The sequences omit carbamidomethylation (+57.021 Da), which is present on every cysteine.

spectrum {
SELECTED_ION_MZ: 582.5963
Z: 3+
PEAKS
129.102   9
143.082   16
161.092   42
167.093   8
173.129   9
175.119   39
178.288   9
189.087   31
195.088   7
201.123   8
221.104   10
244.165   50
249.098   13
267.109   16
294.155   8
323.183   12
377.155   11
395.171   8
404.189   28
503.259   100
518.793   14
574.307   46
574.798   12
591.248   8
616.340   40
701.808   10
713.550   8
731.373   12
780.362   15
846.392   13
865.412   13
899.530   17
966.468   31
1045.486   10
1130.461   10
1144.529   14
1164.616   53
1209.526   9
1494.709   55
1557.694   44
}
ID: STGVGHVDM(+15.99)DDIVNDR - fairly high
Modified residues: oxidation on M9; Theoretical neutral mass: 1744.7686 Da; Mass error: -0.9 ppm; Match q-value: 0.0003
Fragment ions: 161.092 -> a2, 167.093 -> int(GH-CO), 175.119 -> y1, 189.087 -> b2, 195.088 -> int(GH), 294.155 -> int(VGH), 404.189 -> y3, 503.259 -> y4, 616.340 -> y5, 731.373 -> y6, 846.392 -> y7, 1557.694 -> y14

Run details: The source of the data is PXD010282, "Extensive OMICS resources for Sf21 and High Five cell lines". Organisms in this study: Spodoptera frugiperda and Trichoplusia ni. Recorded for this sample: strain: High Five; material: cells; extract: tryptic peptides, high pH reversed-phase prefractionated; method: MaxQuant Andromeda peak list, HCD FTMS. Peptides were generated by digestion with trypsin. The peak lists were processed by MaxQuant, which moves fragments of known charge to their 1+ m/z.